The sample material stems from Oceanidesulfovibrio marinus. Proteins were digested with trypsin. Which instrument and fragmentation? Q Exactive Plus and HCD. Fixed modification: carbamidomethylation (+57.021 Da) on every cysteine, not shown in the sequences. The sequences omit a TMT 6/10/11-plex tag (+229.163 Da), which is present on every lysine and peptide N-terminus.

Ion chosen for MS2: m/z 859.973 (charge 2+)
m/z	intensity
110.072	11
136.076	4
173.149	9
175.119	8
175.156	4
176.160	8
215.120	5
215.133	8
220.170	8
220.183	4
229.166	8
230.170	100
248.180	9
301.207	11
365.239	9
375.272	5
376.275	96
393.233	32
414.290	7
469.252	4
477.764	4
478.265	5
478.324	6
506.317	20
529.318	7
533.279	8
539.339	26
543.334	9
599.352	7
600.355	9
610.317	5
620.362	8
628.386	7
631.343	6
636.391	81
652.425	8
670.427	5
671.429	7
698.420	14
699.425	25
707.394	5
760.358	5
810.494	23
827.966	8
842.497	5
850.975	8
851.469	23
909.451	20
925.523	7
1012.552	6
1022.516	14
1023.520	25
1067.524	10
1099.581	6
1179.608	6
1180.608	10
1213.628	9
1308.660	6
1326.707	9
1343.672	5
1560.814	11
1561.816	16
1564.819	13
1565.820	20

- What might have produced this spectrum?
  YINSSDSAIYK
Probability correct: 99%

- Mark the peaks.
  136.076 (imm(Y)) | 230.170 (cleaved tag) | 365.239 (a1) | 376.275 (y1) | 393.233 (b1) | 478.324 (a2) | 506.317 (b2) | 539.339 (y2) | 620.362 (b3) | 652.425 (y3) | 707.394 (b4) | 810.494 (y5) | 850.975 (precursor-H2O^2) | 851.469 (precursor-NH3^2) | 909.451 (b6) | 925.523 (y6) | 1012.552 (y7) | 1067.524 (b8) | 1099.581 (y8) | 1180.608 (b9) | 1213.628 (y9) | 1326.707 (y10) | 1343.672 (b10)